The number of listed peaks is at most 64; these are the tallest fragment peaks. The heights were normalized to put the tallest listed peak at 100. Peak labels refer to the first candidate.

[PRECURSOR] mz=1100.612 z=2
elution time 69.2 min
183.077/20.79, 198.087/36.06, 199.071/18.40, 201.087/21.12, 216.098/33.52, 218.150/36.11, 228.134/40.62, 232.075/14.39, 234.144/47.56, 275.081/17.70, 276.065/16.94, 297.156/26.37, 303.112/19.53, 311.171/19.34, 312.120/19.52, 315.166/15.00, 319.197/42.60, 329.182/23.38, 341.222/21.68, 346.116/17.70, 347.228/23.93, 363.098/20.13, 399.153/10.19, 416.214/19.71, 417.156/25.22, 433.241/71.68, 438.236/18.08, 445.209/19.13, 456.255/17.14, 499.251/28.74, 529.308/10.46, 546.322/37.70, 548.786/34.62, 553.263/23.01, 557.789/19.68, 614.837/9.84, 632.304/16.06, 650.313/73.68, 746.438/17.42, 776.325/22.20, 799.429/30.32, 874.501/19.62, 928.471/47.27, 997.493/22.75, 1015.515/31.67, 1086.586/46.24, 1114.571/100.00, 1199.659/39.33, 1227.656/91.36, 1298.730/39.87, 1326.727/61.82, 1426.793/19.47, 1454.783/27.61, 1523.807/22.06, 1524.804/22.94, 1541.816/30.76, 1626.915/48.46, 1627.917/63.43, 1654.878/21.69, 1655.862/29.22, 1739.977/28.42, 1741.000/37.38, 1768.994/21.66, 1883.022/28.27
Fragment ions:
mz,ion
198.087,int QS-H2O
216.098,int QS
218.150,y2
228.134,int VQ
297.156,int VQS-H2O
311.171,int QSI-H2O
315.166,int VQS
319.197,y3
329.182,int QSI
416.214,y4-NH3
433.241,y4
456.255,b4
546.322,y5
548.786,b10-H2O²⁺
557.789,b10²⁺
746.438,y7
799.429,b7
874.501,y8
928.471,b8
997.493,b9-H2O
1015.515,b9
1114.571,b10
1199.659,a11
1227.656,b11
1298.730,a12
1326.727,b12
1426.793,a13
1454.783,b13
1523.807,b14-H2O
1524.804,b14-NH3
1541.816,b14
1654.878,b15
Best match: LARDTLEESVLVQSIINTAK (very high)
Modifications: none
Formula: C95H166N26O33
Calculated mass: 2199.2111 Da
Explained intensity: 57%
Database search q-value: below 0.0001
Order not shown by the fragments: L1-D4, T5-E7, A19-K20

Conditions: Sample origin: Leishmania mexicana MHOM/GT/2001/U1103. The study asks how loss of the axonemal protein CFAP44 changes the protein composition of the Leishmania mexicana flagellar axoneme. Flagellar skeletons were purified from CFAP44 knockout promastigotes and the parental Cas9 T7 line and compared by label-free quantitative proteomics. Recorded for this sample: strain: MHOM/GT/2001/U1103 Cas9 T7; material: flagellar skeletons (axonemes) of promastigotes; genotype: parental (Cas9 T7); extract: detergent- and salt-insoluble flagellar skeleton fraction. Proteolysis was carried out with trypsin. Mass spectrometer: Q Exactive. Fragmentation method: HCD.